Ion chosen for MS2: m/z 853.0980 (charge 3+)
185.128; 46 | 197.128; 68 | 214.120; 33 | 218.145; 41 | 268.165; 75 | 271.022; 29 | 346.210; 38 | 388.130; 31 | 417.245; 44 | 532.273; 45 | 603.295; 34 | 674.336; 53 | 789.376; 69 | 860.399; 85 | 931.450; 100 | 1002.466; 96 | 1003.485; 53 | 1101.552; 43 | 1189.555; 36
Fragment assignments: {"346.210": "y4", "417.245": "y5 +A", "532.273": "y6 +D", "674.336": "y8 +AA", "789.376": "y9 +D", "860.399": "y10 +A", "931.450": "y11 +A", "1002.466": "y12 +A", "1101.552": "y13 +V", "185.128": "b2 +AI", "1189.555": "b12", "197.128": "int. PV", "214.120": "int. AAA", "268.165": "int. APV"}
Possible peptides:
  AIEEEFGVTAAAPVAVAAADAADAGAAK [0.90]
Monoisotopic mass: 2556.2708 Da; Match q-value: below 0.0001; From protein: Large ribosomal subunit protein bL12 (rplL, Q04JZ4); Position in protein: 26-53; Species: Streptococcus pneumoniae

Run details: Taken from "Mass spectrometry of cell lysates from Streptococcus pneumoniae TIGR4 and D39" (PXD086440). Species in the dataset: Streptococcus pneumoniae TIGR4 and Streptococcus pneumoniae D39. Proteins were cut into peptides with trypsin. The mass spectrometer was Q Exactive HF.